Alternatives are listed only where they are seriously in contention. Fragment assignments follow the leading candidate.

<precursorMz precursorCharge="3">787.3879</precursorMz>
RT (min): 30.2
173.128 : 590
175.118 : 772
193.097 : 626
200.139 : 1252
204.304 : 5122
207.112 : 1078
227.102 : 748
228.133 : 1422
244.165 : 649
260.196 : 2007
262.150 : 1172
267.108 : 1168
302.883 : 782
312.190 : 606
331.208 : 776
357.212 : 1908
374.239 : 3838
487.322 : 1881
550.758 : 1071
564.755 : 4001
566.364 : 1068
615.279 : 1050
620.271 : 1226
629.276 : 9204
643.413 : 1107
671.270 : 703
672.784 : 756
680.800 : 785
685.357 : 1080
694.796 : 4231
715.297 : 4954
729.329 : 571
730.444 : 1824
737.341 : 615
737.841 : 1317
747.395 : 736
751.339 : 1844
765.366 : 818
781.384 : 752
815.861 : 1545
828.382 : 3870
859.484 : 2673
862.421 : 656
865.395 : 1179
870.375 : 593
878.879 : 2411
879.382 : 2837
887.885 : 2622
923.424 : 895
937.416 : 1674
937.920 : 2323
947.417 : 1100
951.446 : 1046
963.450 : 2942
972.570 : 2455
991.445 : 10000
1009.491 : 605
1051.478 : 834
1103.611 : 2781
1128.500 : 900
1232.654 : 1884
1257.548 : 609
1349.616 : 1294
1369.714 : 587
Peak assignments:
991.445 → b8
629.276 → b10^2+
715.297 → b6
694.796 → b11^2+
564.755 → b9^2+
828.382 → b7
374.239 → y3
963.450 → a8
879.382 → b15-H2O^2+ isotope
1103.611 → y10
859.484 → y8
887.885 → b15^2+
972.570 → y9
878.879 → b15-H2O^2+
937.920 → b16^2+ isotope
260.196 → y2
357.212 → y3-NH3
1232.654 → y11
487.322 → y4
751.339 → b12^2+
730.444 → y7
937.416 → b16^2+
815.861 → b13^2+
228.133 → int. IN
200.139 → int. IN-CO
620.271 → b10-H2O^2+
267.108 → int. HE
643.413 → y6
685.357 → y12^2+
1128.500 → b9
781.384 → precursor-H2O^3+
244.165 → y4^2+
1257.548 → b10
1369.714 → y12
Ranking: {"(ac)-TREGNDLYHEMIESGVINLK": "possible, 55%"}
Neutral mass: 2359.142 Da

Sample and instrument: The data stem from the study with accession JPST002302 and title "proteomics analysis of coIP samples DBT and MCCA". Source species: Mus musculus. Conditions of this sample: genotype: wild type; treatment: anti-DBT antibody pull-down. The protease here was trypsin. Note that the data were acquired on Q Exactive with HCD fragmentation.